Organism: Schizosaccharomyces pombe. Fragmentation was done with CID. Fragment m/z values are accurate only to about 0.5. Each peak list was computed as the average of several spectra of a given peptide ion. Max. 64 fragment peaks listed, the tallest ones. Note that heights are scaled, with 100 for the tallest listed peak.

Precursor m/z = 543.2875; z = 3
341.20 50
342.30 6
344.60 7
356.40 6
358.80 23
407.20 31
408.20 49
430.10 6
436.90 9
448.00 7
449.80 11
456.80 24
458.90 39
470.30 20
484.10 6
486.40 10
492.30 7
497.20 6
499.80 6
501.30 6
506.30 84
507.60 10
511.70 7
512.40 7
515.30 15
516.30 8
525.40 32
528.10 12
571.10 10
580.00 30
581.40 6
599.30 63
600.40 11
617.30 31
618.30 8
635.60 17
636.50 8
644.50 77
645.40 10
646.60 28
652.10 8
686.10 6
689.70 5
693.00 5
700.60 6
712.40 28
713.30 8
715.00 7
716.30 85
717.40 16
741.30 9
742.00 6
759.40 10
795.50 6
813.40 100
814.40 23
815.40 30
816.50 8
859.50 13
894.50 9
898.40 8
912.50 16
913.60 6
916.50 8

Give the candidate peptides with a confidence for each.
HFAFNVVTLEEPPK
Certainty: 0.99

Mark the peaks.
| m/z | ion |
|---|---|
| 341.20 | y3 |
| 358.80 | b6 2+ |
| 407.20 | y7 2+ |
| 408.20 | b7 2+ |
| 449.80 | b8-H2O 2+ |
| 456.80 | y8 2+ |
| 458.90 | b8 2+ |
| 470.30 | y4 |
| 506.30 | y9 2+ |
| 515.30 | b9 2+ |
| 580.00 | b10 2+ |
| 599.30 | y5 |
| 600.40 | y5 13C |
| 617.30 | b5 |
| 618.30 | b5 13C |
| 644.50 | b11 2+ |
| 693.00 | b12 2+ |
| 712.40 | y6 |
| 713.30 | y6 13C |
| 716.30 | b6 |
| 717.40 | b6 13C |
| 741.30 | b13 2+ |
| 813.40 | y7 |
| 814.40 | y7 13C |
| 815.40 | b7 |
| 816.50 | b7 13C |
| 894.50 | y8-H2O |
| 912.50 | y8 |
| 913.60 | y8 13C |
| 916.50 | b8 |

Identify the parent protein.
Copper amine oxidase 1 (cao1, Q9P7F2), residues 49 to 62.

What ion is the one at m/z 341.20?
At m/z 341.20 the ion is y3, which denotes the last 3 residues (PPK), charge 1+.

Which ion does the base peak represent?
Identity of m/z 813.40: y7 - the last 7 residues (TLEEPPK), charge 1+.

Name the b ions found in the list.
b5, b6, b7, b8, b9, b10, b11, b12 and b13.